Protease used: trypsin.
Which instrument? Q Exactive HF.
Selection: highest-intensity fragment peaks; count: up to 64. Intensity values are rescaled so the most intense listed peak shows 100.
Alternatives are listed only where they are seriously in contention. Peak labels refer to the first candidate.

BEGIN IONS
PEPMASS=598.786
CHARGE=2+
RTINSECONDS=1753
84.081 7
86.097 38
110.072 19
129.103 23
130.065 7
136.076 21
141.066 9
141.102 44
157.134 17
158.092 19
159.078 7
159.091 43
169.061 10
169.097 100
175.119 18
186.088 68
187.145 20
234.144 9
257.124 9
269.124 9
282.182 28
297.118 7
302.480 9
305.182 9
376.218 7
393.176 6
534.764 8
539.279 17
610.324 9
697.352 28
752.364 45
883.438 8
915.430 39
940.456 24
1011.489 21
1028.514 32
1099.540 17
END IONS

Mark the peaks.
234.144 = y2+ +SK; 305.182 = y3+ +A; 376.218 = y4+ +A; 539.279 = y5+ +Y; 610.324 = y6+ +A; 697.352 = y7+ +S; 883.438 = y8+ +W; 940.456 = y9+ +G; 1011.489 = y10+ +A; 186.088 = b2+ +AN; 257.124 = b3+ +A; 129.103 = y1-H2O+; 169.061 = b2-NH3+; 297.118 = b4-NH3+; 158.092 = a2+; 393.176 = int SAYA; 84.081 = K-NH3 immonium; 136.076 = Y immonium; 159.091 = W immonium

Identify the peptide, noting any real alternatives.
ANAGWSAYAASK
ID confidence: highly likely

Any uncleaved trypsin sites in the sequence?
The peptide contains none.

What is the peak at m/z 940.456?
The peak at m/z 940.456 is y9+: the last 9 residues (GWSAYAASK), charge 1+.